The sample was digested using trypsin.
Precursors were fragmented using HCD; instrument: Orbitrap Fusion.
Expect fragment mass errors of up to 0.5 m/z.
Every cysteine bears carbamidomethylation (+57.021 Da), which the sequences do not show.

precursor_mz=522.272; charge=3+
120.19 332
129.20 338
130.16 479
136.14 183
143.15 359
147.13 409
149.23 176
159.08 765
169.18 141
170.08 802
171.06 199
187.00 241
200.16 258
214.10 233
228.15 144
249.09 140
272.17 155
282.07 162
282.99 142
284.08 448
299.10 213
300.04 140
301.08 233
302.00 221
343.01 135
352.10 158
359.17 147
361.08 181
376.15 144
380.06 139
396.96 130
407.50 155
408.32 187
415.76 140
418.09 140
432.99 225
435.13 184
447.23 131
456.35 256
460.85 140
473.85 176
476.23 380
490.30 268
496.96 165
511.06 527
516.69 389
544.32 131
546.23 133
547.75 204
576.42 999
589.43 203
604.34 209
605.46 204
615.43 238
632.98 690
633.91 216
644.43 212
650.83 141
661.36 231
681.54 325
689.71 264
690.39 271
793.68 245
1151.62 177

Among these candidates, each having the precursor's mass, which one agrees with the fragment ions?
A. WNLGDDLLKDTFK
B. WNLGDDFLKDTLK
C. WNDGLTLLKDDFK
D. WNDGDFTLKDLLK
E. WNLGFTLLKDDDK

Choose B, WNLGDDFLKDTLK.

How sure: 99%
Matched peaks: 576.42 -> y10^2, 159.08 -> immonium W, 632.98 -> y11^2, 284.08 -> b2-NH3, 147.13 -> y1, 476.23 -> y4, 129.20 -> y1-H2O, 120.19 -> immonium F, 490.30 -> y8^2, 689.71 -> y12^2, 301.08 -> b2, 432.99 -> y7^2, 644.43 -> b11-H2O^2, 604.34 -> y5, 547.75 -> y9^2, 361.08 -> y3, 1151.62 -> y10, 359.17 -> y6^2, 415.76 -> b7-H2O^2